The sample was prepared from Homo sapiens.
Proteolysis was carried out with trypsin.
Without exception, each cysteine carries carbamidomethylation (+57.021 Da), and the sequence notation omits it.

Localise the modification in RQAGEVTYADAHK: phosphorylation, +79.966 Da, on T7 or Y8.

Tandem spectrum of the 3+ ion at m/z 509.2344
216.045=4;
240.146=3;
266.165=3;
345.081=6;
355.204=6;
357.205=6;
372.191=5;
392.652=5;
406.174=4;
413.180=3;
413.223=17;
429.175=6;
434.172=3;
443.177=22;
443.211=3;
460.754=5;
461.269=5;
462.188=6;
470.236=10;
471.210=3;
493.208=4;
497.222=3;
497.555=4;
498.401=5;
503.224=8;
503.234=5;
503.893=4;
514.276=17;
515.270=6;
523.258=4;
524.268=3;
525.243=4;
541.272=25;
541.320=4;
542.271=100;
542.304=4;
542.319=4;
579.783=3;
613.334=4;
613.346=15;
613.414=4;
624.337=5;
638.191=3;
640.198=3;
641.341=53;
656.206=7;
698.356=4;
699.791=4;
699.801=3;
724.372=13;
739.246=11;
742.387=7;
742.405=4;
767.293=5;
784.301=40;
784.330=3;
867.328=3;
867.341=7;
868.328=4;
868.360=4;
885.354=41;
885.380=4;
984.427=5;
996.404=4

Y8 fits y6^2+ at 392.652, b7 at 742.387 and y6 at 784.301; the alternative, T7, fails to. The modified site is Y8, giving RQAGEVTY[Phospho]ADAHK.

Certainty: 0.99
Peaks accounted for:
mz,ion
542.271,b5
641.341,b6
885.354,y7
784.301,y6
541.272,y5
443.177,y7^2+
413.223,b4
514.276,a5
724.372,b7-H2O
470.236,y4
503.224,precursor-H2O^3+
867.341,y7-H2O
742.387,b7
355.204,y3
345.081,internal TY[Phospho]
392.652,y6^2+
984.427,y8
525.243,b5-NH3
868.328,y7-NH3
523.258,y5-H2O
493.208,b8^2+
434.172,y7-H2O^2+